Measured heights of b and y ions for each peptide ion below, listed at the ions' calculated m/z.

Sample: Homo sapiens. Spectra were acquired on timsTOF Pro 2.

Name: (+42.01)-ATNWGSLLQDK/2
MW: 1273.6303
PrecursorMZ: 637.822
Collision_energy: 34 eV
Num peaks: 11
262.140 87 y2+
329.146 31 b3+
390.198 76 y3+
503.282 39 y4+
515.225 21 b4+
616.366 39 y5+
703.398 56 y6+
760.420 100 y7+
772.362 9 b7+
946.499 26 y8+
1060.542 31 y9+

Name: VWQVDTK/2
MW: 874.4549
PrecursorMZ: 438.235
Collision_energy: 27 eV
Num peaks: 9
248.160 100 y2+
286.155 17 b2+
363.187 92 y3+
414.214 23 b3+
462.256 56 y4+
513.282 13 b4+
590.314 38 y5+
628.309 10 b5+
776.394 49 y6+

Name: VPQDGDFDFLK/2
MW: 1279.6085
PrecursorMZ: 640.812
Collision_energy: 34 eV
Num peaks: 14
260.197 64 y2+
325.187 62 b3+
407.265 100 y3+
440.214 58 b4+
497.235 66 b5+
522.292 55 y4+
612.262 64 b6+
669.361 52 y5+
841.409 16 y7+
874.358 14 b8+
956.436 49 y8+
1021.426 32 b9+
1084.495 42 y9+
1181.547 67 y10+

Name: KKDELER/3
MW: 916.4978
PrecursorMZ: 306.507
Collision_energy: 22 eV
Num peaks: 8
251.137 21 b4++
304.162 100 y2+
372.224 10 b3+
395.209 27 y6++
417.246 44 y3+
501.267 5 b4+
546.288 14 y4+
661.315 17 y5+

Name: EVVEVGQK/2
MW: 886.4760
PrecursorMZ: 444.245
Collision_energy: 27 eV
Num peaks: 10
229.118 8 b2+
275.171 9 y2+
328.187 16 b3+
332.193 71 y3+
431.261 53 y4+
457.229 9 b4+
560.304 100 y5+
613.319 23 b6+
659.372 62 y6+
758.441 18 y7+

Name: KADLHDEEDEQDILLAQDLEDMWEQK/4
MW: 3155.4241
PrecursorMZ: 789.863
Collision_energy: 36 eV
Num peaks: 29
275.171 16 y2+
315.166 24 b3+
404.214 48 y3+
428.250 11 b4+
469.714 28 b8++
527.228 39 b9++
539.747 42 y8++
565.309 34 b5+
590.293 39 y4+
655.778 40 b11++
661.290 37 y10++
680.336 23 b6+
696.809 20 y11++
713.292 51 b12++
721.334 28 y5+
769.834 100 b13++
826.376 48 b14++
836.361 39 y6+
882.918 54 b15++
918.437 30 b16++
965.403 9 y7+
982.466 19 b17++
1039.979 27 b18++
1053.448 8 b9+
1078.487 8 y8+
1193.514 8 y9+
1218.556 34 b21++
1392.610 22 y11+
1538.661 31 b13+